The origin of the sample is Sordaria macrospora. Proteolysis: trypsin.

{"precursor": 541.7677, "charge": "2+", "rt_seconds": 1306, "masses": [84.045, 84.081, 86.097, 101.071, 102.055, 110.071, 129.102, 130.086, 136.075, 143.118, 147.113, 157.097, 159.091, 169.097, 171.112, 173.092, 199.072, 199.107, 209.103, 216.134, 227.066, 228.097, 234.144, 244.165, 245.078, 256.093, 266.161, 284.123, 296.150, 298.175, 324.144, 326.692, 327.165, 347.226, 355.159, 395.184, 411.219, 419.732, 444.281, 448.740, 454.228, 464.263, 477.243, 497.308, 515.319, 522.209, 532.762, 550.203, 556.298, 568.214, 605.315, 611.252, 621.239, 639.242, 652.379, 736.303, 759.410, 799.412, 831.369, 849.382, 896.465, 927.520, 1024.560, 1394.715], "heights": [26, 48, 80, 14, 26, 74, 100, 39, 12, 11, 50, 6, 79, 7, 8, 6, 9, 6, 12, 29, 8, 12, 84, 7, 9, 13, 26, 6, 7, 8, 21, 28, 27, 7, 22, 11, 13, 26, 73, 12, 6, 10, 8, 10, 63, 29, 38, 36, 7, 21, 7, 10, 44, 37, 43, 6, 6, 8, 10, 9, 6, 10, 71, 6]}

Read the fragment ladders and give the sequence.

Precursor record: m/z 541.7677 | charge 2+ | neutral mass 1081.521 Da.

y-ion series, C-terminus onward, starting at 19.018 (water plus a proton):
y1 147.113: +128.095 = K
y2 234.144: +87.031 = S
y3 347.226: +113.082 = L/I
y4 444.281: +97.055 = P
y5 515.319: +71.038 = A
y6 652.379: +137.060 = H
From: last y ion; to: whole peptide (MH+); difference: 430.15 = a stretch of undetermined residues

b ions in order from the N-terminus, measured from a proton (1.007):
b2 245.078: +244.071 = perhaps D + E, or M(+15.99) + P (order unknown)
b4 568.214: +323.136 = perhaps H + W (order unknown)
b6 736.303: +168.089 = perhaps A + P (order unknown)
b7 849.382: +113.079 = L/I
From the final b ion to the whole peptide (MH+ minus water): 215.14 = perhaps K + S (order unknown)

Given the precursor mass, the b ion at 245.078 and the y ion at 652.379 break bonds that are 186.08 apart: W

Result: [gap 244.071]WHAPLSK, incomplete where a mass is shown. L = Leu or Ile.

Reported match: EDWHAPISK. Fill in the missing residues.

The gap of 244.071 is ED, calculated 244.070.
Whole peptide: calculated 1081.519 Da, measured 1081.521.

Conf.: 99%
Peak assignments:
147.113: y1 +K
234.144: y2 +S
347.226: y3 +I
444.281: y4 +P
515.319: y5 +A
652.379: y6 +H
326.692: y6^2+
419.732: y7^2+ +W
477.243: y8^2+ +D
245.078: b2 +ED
568.214: b4 +WH
736.303: b6 +AP
849.382: b7 +I
129.102: y1-H2O
130.086: y1-NH3
216.134: y2-H2O
497.308: y5-H2O
411.219: y7-NH3^2+
227.066: b2-H2O
550.203: b4-H2O
621.239: b5-H2O
831.369: b7-H2O
102.055: a1
532.762: precursor-H2O^2+
169.097: internal-AP
209.103: internal-HA
296.150: internal-WH-CO
298.175: internal-PIS
324.144: internal-WH
395.184: internal-WHA
84.045: imm(E-H2O)
84.081: imm(K-NH3)
86.097: imm(L/I)
110.071: imm(H)
159.091: imm(W)